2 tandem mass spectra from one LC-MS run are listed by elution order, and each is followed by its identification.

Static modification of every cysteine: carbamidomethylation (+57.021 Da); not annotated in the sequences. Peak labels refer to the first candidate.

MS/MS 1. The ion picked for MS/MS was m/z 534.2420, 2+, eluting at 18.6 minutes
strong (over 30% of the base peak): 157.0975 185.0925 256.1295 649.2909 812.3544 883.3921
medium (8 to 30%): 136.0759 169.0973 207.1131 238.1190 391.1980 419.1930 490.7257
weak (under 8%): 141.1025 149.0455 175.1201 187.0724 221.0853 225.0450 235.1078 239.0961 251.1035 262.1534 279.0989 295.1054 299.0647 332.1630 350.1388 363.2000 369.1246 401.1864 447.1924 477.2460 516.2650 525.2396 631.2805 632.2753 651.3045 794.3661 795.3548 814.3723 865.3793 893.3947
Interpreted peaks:
175.1201	y1 +R
262.1534	y2 +S
363.2000	y3 +T
477.2460	y4 +N
649.2909	y6 +DG
812.3544	y7 +Y
883.3921	y8 +A
490.7257	y9 2+ +P
185.0925	b2 +SP
256.1295	b3 +A
419.1930	b4 +Y
631.2805	y6-H2O
865.3793	y8-H2O
238.1190	b3-H2O
401.1864	b4-H2O
157.0975	a2
391.1980	a4
525.2396	prec-H2O 2+
141.1025	PA-CO internal
169.0973	PA internal
207.1131	AY-CO internal
235.1078	AY internal
251.1035	YD-CO internal
279.0989	YD internal
332.1630	PAY internal
136.0759	Imm-Y
Candidate: SPAYDGNTSR [very strong]
Calculated mass: 1066.4680 Da; Error: +1.4 ppm; Measured neutral mass: 1066.469 Da

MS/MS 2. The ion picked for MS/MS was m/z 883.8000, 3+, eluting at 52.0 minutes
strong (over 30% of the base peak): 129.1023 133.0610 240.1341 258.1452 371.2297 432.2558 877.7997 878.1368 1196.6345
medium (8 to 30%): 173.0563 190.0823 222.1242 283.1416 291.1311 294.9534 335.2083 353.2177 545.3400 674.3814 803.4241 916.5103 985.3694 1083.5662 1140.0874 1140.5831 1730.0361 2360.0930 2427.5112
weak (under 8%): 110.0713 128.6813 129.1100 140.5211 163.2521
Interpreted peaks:
432.2558	y4
545.3400	y5 +L
674.3814	y6 +E
803.4241	y7 +E
916.5103	y8 +L
1140.0874	y20 2+
1196.6345	y21 2+ +I
258.1452	b2 +EK
371.2297	b3 +I
240.1341	b2-H2O
353.2177	b3-H2O
877.7997	prec-H2O 3+
110.0713	Imm-H
878.1368	prec-H2O 3+ 13C
1140.5831	y20 2+ 13C
Candidate: EKINGEQLLQISHQDLEELGVTR [strong]
Calculated mass: 2648.3770 Da; Error: +0.5 ppm; Measured neutral mass: 2648.378 Da

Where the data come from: The biological material was derived from Homo sapiens. enzyme=trypsin. Fragmented by HCD.